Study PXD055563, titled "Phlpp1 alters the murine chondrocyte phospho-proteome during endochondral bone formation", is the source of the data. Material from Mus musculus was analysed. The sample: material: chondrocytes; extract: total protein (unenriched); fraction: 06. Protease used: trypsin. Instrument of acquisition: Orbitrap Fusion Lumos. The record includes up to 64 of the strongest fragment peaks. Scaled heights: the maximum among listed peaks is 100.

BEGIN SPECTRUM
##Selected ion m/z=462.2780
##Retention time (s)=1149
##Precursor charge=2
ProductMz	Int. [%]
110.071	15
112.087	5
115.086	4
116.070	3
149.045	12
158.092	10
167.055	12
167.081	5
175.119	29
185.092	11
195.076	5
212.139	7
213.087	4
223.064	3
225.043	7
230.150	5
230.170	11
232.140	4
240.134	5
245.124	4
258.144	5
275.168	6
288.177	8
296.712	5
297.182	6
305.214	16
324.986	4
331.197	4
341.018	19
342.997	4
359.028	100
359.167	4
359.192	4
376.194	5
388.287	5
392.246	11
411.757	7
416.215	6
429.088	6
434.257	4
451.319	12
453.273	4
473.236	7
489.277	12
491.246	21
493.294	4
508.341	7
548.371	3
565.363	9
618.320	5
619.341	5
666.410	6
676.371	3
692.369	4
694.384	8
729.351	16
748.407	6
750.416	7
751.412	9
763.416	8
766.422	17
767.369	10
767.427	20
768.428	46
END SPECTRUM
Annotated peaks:
305.21 → whole tag
451.32 → y1
565.36 → y3
473.24 → b6
508.34 → y2
416.22 → b5
666.41 → y4
258.14 → b3
230.15 → a3
240.13 → b3-H2O
331.20 → a4
359.19 → b4
453.27 → precursor-H2O 2+
Top candidate: SAVTGGK[TMTpro] (prob. 0.40)